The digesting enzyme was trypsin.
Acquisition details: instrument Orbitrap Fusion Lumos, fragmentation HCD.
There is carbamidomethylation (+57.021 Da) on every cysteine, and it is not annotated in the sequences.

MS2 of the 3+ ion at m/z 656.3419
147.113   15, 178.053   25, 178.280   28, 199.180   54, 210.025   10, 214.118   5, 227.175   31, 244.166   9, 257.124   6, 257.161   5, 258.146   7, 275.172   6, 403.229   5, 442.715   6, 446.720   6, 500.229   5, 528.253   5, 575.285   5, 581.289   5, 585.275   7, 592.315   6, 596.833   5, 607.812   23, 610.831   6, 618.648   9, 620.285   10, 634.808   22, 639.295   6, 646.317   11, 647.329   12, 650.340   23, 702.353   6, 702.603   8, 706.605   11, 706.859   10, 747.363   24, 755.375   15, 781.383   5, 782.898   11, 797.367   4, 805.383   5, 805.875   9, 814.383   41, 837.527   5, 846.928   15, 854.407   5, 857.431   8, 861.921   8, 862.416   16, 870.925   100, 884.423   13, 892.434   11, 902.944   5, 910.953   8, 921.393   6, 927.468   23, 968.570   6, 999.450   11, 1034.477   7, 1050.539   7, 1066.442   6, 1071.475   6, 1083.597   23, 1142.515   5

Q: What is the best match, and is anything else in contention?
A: LLIGGRNIMDHTNEQQK
P(correct): 0.99

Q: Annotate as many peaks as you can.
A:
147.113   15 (y1), 178.053   25 (?), 178.280   28 (?), 199.180   54 (a2), 210.025   10 (?), 214.118   5 (?), 227.175   31 (b2), 244.166   9 (?), 257.124   6 (QQ internal), 257.161   5 (y2-H2O), 258.146   7 (y2-NH3), 275.172   6 (y2), 403.229   5 (y3), 442.715   6 (y7++), 446.720   6 (?), 500.229   5 (y8++), 528.253   5 (?), 575.285   5 (?), 581.289   5 (?), 585.275   7 (?), 592.315   6 (?), 596.833   5 (?), 607.812   23 (?), 610.831   6 (b11++), 618.648   9 (y16+++), 620.285   10 (?), 634.808   22 (?), 639.295   6 (?), 646.317   11 (y5), 647.329   12 (?), 650.340   23 (p-H2O+++), 702.353   6 (?), 702.603   8 (?), 706.605   11 (?), 706.859   10 (?), 747.363   24 (y6), 755.375   15 (?), 781.383   5 (?), 782.898   11 (b14++), 797.367   4 (?), 805.383   5 (y14-H2O++), 805.875   9 (y14-NH3++), 814.383   41 (y14++), 837.527   5 (b8), 846.928   15 (b15++), 854.407   5 (?), 857.431   8 (?), 861.921   8 (y15-H2O++), 862.416   16 (y15-NH3++), 870.925   100 (y15++), 884.423   13 (y7), 892.434   11 (?), 902.944   5 (?), 910.953   8 (b16++), 921.393   6 (?), 927.468   23 (y16++), 968.570   6 (b9), 999.450   11 (y8), 1034.477   7 (?), 1050.539   7 (?), 1066.442   6 (?), 1071.475   6 (?), 1083.597   23 (b10), 1142.515   5 (?)